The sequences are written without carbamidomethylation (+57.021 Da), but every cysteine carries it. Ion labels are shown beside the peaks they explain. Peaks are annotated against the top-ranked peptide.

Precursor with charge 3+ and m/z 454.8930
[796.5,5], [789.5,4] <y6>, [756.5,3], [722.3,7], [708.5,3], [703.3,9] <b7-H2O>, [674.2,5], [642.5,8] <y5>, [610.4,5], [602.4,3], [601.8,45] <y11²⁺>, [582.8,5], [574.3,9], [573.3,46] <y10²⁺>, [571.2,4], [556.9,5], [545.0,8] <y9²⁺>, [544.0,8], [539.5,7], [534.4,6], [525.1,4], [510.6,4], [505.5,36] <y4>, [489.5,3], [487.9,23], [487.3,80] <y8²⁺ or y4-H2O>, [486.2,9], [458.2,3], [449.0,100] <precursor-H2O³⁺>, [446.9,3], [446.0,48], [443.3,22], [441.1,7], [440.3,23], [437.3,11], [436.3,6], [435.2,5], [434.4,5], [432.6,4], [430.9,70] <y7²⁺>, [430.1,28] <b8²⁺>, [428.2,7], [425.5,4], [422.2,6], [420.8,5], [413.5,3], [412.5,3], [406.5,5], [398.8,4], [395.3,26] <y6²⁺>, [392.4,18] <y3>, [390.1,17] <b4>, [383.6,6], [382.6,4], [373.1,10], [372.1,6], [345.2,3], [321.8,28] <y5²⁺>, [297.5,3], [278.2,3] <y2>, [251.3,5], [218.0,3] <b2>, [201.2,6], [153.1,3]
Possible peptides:
#1 CGGDIAFHLNPR[Label:13C(6)]: 99%
Mods: a heavy SILAC label on R12 | Chemical formula: C52[13C]6H89N19O17S | Bonds covered: 10 of 11 | Species: Mus musculus | Observed mass: 1361.657 Da | Residues whose order the peaks leave open: P11-R12

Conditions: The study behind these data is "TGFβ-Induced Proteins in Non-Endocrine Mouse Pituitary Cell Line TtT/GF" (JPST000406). organism=Mus musculus. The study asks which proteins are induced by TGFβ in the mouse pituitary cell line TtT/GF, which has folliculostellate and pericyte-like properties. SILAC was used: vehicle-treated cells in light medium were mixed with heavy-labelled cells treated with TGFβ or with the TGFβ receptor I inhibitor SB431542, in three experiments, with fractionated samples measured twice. Experimental condition: strain: TtT/GF; material: cultured cells; silac mix: vehicle (light) and TGFβ (heavy); fraction: fraction 13. Enzyme: trypsin. The instrument was LTQ Orbitrap. Low-resolution MS/MS; allow 0.5 m/z on fragment masses.